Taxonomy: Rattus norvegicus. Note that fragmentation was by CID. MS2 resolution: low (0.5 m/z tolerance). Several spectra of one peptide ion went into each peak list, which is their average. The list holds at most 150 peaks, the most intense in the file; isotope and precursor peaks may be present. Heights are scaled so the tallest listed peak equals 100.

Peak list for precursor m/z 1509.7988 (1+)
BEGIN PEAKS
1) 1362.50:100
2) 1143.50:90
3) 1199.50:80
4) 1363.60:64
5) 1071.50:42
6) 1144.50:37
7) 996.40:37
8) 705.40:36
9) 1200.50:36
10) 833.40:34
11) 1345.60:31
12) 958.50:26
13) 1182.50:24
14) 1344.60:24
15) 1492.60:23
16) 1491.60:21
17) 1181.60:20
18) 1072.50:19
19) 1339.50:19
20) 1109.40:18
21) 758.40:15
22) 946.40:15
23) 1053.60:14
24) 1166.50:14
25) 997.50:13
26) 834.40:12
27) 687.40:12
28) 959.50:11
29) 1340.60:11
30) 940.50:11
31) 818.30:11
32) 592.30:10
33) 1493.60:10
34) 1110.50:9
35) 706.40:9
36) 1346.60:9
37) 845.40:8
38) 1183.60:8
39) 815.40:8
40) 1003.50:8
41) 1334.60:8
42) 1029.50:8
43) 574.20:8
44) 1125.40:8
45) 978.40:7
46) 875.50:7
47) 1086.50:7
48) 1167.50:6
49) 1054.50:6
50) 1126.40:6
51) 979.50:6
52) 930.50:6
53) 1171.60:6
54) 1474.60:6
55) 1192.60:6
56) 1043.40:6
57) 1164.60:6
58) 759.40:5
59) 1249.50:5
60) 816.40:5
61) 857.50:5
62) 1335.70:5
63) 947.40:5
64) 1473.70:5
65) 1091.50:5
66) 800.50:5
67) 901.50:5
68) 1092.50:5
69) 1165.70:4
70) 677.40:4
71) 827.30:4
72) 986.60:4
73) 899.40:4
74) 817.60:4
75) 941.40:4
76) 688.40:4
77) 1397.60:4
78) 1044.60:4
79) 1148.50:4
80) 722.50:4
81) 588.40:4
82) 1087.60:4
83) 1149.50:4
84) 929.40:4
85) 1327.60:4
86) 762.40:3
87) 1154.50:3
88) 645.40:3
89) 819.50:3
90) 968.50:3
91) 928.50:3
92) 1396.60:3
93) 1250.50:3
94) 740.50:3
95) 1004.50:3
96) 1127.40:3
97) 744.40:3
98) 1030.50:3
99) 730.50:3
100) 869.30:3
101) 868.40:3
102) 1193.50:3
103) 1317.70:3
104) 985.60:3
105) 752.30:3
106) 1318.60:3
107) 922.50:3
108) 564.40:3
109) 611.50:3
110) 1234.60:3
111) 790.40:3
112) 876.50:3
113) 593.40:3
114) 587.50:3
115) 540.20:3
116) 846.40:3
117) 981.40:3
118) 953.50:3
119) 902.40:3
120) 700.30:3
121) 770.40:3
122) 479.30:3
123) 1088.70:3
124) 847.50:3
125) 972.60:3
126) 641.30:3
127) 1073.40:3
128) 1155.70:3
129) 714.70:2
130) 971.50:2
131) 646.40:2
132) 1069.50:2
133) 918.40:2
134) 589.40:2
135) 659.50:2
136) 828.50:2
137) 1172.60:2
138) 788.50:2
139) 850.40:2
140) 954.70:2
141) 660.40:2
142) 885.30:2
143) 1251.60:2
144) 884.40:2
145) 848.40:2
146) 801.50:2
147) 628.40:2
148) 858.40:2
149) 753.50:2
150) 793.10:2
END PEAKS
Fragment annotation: y9 1143.50; y11 1339.50; b7 758.40; b8 845.40; b9 958.50; b10 1071.50; b11 1199.50; b12 1362.50; b9-H2O 940.50; b10-H2O 1053.60; b11-H2O 1181.60; b12-H2O 1344.60; b12-NH3 1345.60; a12 1334.60; p-H2O 1491.60; p-NH3 1492.60; b7 M+1 759.40; b8 M+1 846.40; b9-H2O M+1 941.40; b9 M+1 959.50; b10-H2O M+1 1054.50; b10 M+1 1072.50; y9 M+1 1144.50; b11 M+1 1200.50; y11 M+1 1340.60; b12-NH3 M+1 1346.60; b12 M+1 1363.60
Match: LGPVPFFSLLQYE
Probability: 98%
Elemental formula: C75H108N14O19 | Backbone bonds with an ion: 8 of 12 | Protein match: Adenine phosphoribosyltransferase (Aprt, P36972) | Species: Rattus norvegicus